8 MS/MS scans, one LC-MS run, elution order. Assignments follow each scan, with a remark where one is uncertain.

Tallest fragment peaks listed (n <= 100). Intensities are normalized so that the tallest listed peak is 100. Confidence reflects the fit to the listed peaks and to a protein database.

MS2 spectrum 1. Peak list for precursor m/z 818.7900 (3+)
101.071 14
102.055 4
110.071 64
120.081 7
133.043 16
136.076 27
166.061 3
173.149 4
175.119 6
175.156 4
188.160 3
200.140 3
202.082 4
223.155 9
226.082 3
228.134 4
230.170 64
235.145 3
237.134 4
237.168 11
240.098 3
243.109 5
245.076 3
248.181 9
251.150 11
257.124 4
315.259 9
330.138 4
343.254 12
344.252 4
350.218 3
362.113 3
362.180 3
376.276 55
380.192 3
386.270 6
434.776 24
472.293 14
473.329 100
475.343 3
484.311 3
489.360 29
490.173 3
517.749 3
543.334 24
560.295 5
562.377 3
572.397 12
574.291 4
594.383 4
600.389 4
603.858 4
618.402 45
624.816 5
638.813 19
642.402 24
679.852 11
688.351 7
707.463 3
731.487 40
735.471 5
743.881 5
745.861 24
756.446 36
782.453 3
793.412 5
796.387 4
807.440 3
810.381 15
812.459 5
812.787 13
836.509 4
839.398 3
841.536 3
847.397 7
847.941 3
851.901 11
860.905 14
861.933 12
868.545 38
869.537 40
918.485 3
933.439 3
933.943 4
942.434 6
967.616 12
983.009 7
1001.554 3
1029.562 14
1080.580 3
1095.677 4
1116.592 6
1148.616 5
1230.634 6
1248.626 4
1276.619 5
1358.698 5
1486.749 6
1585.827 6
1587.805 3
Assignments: 376.276 y1 +K(+229.16) | 489.360 y2 +L | 618.402 y3 +E | 731.487 y4 +L | 868.545 y5 +H | 434.776 y5++ | 967.616 y6 +V | 484.311 y6++ | 1095.677 y7 +Q | 343.254 b1 +(+229.16)-I | 472.293 b2 +E | 543.334 b3 +A | 642.402 b4 +V | 756.446 b5 +N | 869.537 b6 +L | 1029.562 b7 +C(+57.02) | 1116.592 b8 +S | 1230.634 b9 +N | 1358.698 b10 +Q | 1486.749 b11 +Q | 1585.827 b12 +V | 918.485 b14++ +HL | 983.009 b15++ +E | 600.389 y3-H2O | 603.858 y8-NH3++ | 315.259 a1 | 841.536 a6 | 812.459 precursor-H2O+++ | 812.787 precursor-NH3+++ | 200.140 internal-NL-CO | 202.082 internal-SN | 223.155 internal-HL-CO | 228.134 internal-NL | 237.134 internal-VH | 243.109 internal-NQ | 251.150 internal-HL | 257.124 internal-QQ | 330.138 internal-SNQ | 350.218 internal-VHL | 362.113 internal-C(+57.02)SN | 362.180 internal-HLE-H2O | 380.192 internal-HLE | 490.173 internal-C(+57.02)SNQ | 101.071 imm(Q) | 102.055 imm(E) | 110.071 imm(H) | 133.043 imm(C(cam)) | 230.170 intact tag
Sequence: (+229.16)-IEAVNLC(+57.02)SNQQVHLELK(+229.16) picked at isotope +1 [99%]
Monoisotopic mass: 2452.3514 Da | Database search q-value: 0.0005 | Observed mass: 2453.348 Da (M+1 peak) | Residues the ladder does not order: none

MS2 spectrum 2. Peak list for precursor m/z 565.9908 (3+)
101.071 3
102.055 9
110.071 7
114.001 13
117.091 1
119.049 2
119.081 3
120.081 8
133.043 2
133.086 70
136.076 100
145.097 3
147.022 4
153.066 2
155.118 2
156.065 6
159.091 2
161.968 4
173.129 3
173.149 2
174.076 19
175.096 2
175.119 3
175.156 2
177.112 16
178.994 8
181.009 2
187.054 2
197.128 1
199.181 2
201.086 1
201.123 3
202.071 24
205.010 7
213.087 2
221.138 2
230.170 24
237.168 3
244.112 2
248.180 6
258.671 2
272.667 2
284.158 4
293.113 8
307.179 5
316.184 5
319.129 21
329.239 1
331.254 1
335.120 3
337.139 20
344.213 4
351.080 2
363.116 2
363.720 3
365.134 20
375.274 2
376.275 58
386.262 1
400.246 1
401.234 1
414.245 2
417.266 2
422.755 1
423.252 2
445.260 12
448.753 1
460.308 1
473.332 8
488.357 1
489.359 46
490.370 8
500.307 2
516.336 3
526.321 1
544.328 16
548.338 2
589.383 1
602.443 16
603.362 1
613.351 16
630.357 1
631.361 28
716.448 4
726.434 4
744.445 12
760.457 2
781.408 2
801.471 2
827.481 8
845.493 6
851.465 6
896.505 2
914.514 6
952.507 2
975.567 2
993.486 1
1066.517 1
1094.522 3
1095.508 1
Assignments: none
Sequence: not identified
Observed mass: 1694.951 Da

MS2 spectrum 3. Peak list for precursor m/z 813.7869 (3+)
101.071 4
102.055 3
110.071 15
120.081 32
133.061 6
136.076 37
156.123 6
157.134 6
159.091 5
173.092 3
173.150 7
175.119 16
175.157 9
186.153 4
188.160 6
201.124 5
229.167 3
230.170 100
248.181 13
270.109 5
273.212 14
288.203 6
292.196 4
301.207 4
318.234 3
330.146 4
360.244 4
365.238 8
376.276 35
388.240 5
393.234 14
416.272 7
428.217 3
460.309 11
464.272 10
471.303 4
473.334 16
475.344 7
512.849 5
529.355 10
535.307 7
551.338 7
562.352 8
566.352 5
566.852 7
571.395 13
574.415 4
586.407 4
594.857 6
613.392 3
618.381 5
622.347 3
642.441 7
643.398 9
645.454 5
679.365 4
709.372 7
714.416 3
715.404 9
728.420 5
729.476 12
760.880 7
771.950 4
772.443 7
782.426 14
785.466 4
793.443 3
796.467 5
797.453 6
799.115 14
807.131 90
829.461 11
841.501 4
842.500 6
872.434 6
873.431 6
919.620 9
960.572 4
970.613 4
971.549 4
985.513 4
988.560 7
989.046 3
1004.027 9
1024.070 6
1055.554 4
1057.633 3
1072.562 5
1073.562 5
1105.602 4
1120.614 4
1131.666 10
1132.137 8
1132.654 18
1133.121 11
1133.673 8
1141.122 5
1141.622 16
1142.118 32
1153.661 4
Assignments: 376.276 y1 +K(+229.16) | 562.352 y2 +W | 919.620 y3 +K(+229.16) | 460.309 y3++ | 1153.661 y5 +PD(+21.98) | 988.560 y13++ | 1024.070 y14++ +A | 393.234 b1 +(+229.16)-Y | 464.272 b2 +A | 535.307 b3 +A | 622.347 b4 +S | 709.372 b5 +S | 872.434 b6 +Y | 985.513 b7 +L | 1072.562 b8 +S | 365.238 a1 | 136.076 imm(Y) | 159.091 imm(W) | 230.170 intact tag | 873.431 b6 iso1 | 1073.562 b8 iso1
Sequence: (+229.16)-YAASSYLSLTPDK(+229.16)WK(+229.16) with a sodium ion in place of a proton (+21.982 Da) (unlocalised) [90%]
Observed mass: 2438.339 Da

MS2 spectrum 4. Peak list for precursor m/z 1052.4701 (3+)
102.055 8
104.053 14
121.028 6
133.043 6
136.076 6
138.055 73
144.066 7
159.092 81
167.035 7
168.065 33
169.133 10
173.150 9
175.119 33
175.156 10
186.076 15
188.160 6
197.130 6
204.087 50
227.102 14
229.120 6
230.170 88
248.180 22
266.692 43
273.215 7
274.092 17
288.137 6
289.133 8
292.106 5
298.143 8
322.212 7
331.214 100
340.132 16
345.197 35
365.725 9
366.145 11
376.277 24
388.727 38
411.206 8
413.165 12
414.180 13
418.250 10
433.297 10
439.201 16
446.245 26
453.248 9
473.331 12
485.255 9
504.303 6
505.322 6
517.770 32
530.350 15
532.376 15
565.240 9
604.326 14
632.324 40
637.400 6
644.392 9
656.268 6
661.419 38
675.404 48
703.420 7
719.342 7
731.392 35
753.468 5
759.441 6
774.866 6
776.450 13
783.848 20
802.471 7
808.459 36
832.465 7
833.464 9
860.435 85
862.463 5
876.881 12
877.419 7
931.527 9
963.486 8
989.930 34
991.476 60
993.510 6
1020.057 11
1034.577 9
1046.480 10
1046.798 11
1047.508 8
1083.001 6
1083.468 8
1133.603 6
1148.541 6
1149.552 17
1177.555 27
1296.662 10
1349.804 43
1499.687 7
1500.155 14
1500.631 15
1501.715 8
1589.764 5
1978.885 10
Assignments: 175.119 y1 +R | 532.376 y2 +K(+229.16) | 266.692 y2++ | 661.419 y3 +E | 331.214 y3++ | 776.450 y4 +N(+0.98) | 388.727 y4++ | 453.248 y5++ +E | 517.770 y6++ +E | 1149.552 y7 +D | 783.848 y10++ +EC(+57.02)Q | 876.881 y12++ +AD | 989.930 y14++ +PE | 345.197 b1 +(+229.16)-D | 446.245 b2 +T | 632.324 b3 +W | 731.392 b4 +V | 860.435 b5 +E | 991.476 b6 +M | 1177.555 b7 +W | 644.392 y3-NH3 | 322.212 y3-H2O++ | 418.250 a2 | 604.326 a3 | 963.486 a6 | 1046.798 precursor-NH3+++ | 227.102 internal-PE | 229.120 internal-VE | 288.137 internal-TW | 413.165 internal-PEAD | 102.055 imm(E) | 104.053 imm(M) | 133.043 imm(C(cam)) | 159.092 imm(W) | 230.170 intact tag
Sequence: (+229.16)-DTWVEMWPEADEC(+57.02)QDEEN(+0.98)EK(+229.16)R [99%]
Monoisotopic mass: 3154.3901 Da | Precursor error: -0.5 ppm | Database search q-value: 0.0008 | Source protein: Complement C3 (C3, A0A8C0NYP3) | Observed mass: 3154.388 Da | Residues the ladder does not order: P8-E9, A10-D11, E12-Q14

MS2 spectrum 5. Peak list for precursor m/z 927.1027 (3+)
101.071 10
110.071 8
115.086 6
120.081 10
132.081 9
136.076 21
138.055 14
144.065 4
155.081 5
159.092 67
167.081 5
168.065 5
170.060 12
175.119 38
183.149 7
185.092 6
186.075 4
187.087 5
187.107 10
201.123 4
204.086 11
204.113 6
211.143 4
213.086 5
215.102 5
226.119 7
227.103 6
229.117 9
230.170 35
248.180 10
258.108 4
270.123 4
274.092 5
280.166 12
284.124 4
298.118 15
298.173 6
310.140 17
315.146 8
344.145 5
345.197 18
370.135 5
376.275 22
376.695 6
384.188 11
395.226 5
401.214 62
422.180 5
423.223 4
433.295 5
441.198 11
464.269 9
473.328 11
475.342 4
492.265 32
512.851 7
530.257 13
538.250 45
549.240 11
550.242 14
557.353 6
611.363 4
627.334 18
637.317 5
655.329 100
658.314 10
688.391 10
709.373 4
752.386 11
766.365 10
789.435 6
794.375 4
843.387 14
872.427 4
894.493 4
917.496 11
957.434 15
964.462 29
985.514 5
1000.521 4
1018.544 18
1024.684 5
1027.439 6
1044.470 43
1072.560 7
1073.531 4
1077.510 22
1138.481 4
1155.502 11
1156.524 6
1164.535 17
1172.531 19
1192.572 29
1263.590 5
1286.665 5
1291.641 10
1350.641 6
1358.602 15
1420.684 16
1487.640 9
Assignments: 175.119 y1 +R | 401.214 y3 +PE | 530.257 y4 +E | 658.314 y5 +Q | 843.387 y7 +GQ | 957.434 y8 +N | 1044.470 y9 +S | 1172.531 y10 +Q | 1358.602 y11 +W | 1487.640 y12 +E | 345.197 b1 +(+229.16)-D | 492.265 b2 +F | 655.329 b3 +Y | 752.386 b4 +P | 964.462 b6 +PD | 1192.572 b8 +ID | 1291.641 b9 +V | 1420.684 b10 +E | 384.188 y3-NH3 | 1027.439 y9-NH3 | 1155.502 y10-NH3 | 637.317 b3-H2O | 464.269 a2 | 627.334 a3 | 185.092 internal-PD-CO | 187.107 internal-DV-CO | 201.123 internal-DI-CO | 213.086 internal-PD | 215.102 internal-DV | 227.103 internal-EP | 229.117 internal-DI | 258.108 internal-QE | 310.140 internal-PPD | 315.146 internal-WQ | 344.145 internal-DID | 423.223 internal-PPDI | 441.198 internal-PDID | 538.250 internal-PPDID | 101.071 imm(Q) | 120.081 imm(F) | 136.076 imm(Y) | 159.092 imm(W) | 230.170 intact tag
Sequence: (+229.16)-DFYPPDIDVEWQSNGQQEPER picked at isotope +1 [99%]
Monoisotopic mass: 2777.2772 Da | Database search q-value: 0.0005 | Observed mass: 2778.286 Da (M+1 peak) | Residues the ladder does not order: P5-D6, I7-D8, G15-Q16, P19-E20

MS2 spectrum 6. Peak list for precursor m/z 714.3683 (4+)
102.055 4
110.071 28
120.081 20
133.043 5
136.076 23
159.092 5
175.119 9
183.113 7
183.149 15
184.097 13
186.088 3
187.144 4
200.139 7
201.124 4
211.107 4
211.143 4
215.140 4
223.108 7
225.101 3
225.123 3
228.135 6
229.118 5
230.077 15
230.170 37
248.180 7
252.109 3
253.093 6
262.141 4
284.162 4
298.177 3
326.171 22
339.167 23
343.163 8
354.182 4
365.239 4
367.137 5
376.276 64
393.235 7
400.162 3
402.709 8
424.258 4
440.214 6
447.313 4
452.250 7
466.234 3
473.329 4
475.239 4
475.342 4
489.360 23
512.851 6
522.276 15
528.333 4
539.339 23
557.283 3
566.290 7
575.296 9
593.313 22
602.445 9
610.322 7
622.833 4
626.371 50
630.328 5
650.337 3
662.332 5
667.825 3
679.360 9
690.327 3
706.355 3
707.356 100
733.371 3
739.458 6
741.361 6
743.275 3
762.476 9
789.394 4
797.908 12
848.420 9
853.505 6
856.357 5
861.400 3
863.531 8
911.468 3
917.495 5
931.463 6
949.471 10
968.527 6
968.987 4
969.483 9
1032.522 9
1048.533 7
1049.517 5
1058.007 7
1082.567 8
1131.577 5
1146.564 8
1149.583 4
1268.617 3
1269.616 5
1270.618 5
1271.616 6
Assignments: 376.276 y1 +K(+229.16) | 539.339 y2 +Y | 626.371 y3 +S | 739.458 y4 +I | 853.505 y5 +N | 968.527 y6 +D | 1082.567 y7 +N | 610.322 y8++ +H | 667.825 y9++ +D | 741.361 y10++ +F | 797.908 y11++ +I | 911.468 y13++ +NI | 968.987 y14++ +D | 393.235 b1 +(+229.16)-Y | 522.276 b2 +E | 593.313 b3 +A | 707.356 b4 +N | 917.495 b6 +PL | 1032.522 b7 +D | 1146.564 b8 +N | 1058.007 b16++ | 789.394 y11-NH3++ | 690.327 b4-NH3 | 365.239 a1 | 679.360 a4 | 183.113 internal-IS-H2O | 183.149 internal-PL-CO | 186.088 internal-AN | 200.139 internal-NI-CO | 201.124 internal-IS | 211.143 internal-PL | 228.135 internal-NI | 229.118 internal-LD | 230.077 internal-DN | 252.109 internal-HN | 253.093 internal-DH | 326.171 internal-PLD | 343.163 internal-LDN | 367.137 internal-DHN | 400.162 internal-FDH | 440.214 internal-NPLD | 102.055 imm(E) | 110.071 imm(H) | 120.081 imm(F) | 136.076 imm(Y) | 230.170 intact tag | 969.483 y14++ iso1
Sequence: (+229.16)-YEANPLDNIIFDHNDNISYK(+229.16) picked at isotope +1 [99%]
Monoisotopic mass: 2852.4387 Da | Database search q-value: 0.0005 | Source protein: Complement factor H (CFH, A0A8C0S2A6) | Observed mass: 2853.444 Da (M+1 peak) | Residues the ladder does not order: P5-L6

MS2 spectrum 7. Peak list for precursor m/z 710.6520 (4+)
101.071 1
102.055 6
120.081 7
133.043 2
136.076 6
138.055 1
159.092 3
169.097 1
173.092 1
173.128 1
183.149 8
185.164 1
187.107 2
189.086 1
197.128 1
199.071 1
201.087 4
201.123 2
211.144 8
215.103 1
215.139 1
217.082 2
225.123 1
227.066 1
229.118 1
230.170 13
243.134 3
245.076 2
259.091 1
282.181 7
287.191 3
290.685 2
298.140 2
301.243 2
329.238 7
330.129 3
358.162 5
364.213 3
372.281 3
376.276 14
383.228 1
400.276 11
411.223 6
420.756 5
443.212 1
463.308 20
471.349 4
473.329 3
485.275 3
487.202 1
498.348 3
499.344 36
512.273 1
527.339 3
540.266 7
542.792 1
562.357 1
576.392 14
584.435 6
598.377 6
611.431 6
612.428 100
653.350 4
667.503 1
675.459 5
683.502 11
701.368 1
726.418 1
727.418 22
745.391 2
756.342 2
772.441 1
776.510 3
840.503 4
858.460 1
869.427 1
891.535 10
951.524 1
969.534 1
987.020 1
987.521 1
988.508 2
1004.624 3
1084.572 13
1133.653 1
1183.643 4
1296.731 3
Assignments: 376.276 y1 +K(+229.16) | 463.308 y2 +S | 576.392 y3 +L | 675.459 y4 +V | 776.510 y5 +T | 891.535 y6 +N(+0.98) | 1004.624 y7 +I | 1133.653 y8 +E | 772.441 y12++ | 329.238 b1 +(+229.16)-V | 527.339 b3 +PT | 598.377 b4 +A | 727.418 b5 +E | 840.503 b6 +L | 1084.572 b8 +ED | 1183.643 b9 +V | 1296.731 b10 +L | 301.243 a1 | 499.344 a3 | 282.181 internal-PLA | 330.129 internal-AEE | 358.162 internal-LED | 411.223 internal-PLAE | 443.212 internal-AELE | 487.202 internal-ELED | 512.273 internal-PTAEL | 540.266 internal-PLAEE | 653.350 internal-PLAEEI | 102.055 imm(E) | 230.170 intact tag
Sequence: (+229.16)-VPTAELEDVLPLAEEIN(+0.98)TVLSK(+229.16) [99%]
Monoisotopic mass: 2838.5884 Da | Precursor error: -3.3 ppm | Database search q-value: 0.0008 | Source protein: Vitamin D-binding protein (GC, A0A8P0TJY2) | Observed mass: 2838.579 Da | Residues the ladder does not order: P2-T3, E7-D8, P11-E14

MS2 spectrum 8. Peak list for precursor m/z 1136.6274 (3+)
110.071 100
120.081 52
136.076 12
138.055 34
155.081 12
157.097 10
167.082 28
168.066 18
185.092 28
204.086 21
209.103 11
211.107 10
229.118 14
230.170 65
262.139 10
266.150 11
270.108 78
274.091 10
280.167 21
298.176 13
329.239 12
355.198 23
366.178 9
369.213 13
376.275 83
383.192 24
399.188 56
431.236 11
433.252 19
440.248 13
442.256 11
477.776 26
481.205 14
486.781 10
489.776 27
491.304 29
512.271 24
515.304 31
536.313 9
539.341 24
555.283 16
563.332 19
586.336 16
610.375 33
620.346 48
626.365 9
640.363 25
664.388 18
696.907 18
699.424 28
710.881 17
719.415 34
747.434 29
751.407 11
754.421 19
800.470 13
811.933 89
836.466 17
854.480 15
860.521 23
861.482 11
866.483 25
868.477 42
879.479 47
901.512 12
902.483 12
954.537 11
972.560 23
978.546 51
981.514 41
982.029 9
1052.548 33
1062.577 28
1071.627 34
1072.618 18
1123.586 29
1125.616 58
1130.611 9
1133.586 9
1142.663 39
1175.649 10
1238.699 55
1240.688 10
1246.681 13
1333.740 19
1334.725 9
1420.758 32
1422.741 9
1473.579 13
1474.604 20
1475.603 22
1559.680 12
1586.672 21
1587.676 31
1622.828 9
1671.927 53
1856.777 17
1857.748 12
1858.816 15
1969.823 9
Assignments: 376.275 y1 +K(+229.16) | 539.341 y2 +Y | 610.375 y3 +A | 747.434 y4 +H | 860.521 y5 +L | 1062.577 y7 +SD | 1175.649 y8 +L | 1333.740 y10 +SA | 1671.927 y14 | 836.466 y14++ | 329.239 b1 +(+229.16)-V | 515.304 b3 +AD | 586.336 b4 +A | 699.424 b5 +L | 800.470 b6 +T | 901.512 b7 +T | 972.560 b8 +A | 1071.627 b9 +V | 1142.663 b10 +A | 640.363 b11++ +H | 696.907 b12++ +L | 754.421 b13++ +D | 811.933 b14++ +D | 868.477 b15++ +L | 954.537 b8-H2O | 1130.611 precursor-NH3+++ | 366.178 internal-HLD | 383.192 internal-DLPG | 481.205 internal-HLDD | 110.071 imm(H) | 136.076 imm(Y) | 230.170 intact tag
Sequence: (+229.16)-VADALTTAVAHLDDLPGALSALSDLHAYK(+229.16) picked at isotope +1 [99%]
Monoisotopic mass: 3405.8550 Da | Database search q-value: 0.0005 | Observed mass: 3406.860 Da (M+1 peak) | Residues the ladder does not order: A2-D3, P16-L19, S20-A21, S23-D24

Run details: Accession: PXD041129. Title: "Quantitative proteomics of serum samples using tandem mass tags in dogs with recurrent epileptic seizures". Taxonomy: Canis lupus. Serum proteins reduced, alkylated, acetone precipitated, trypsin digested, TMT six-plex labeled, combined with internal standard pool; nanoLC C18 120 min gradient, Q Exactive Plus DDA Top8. Recorded for this sample: material: serum. Protein digestion was performed with trypsin.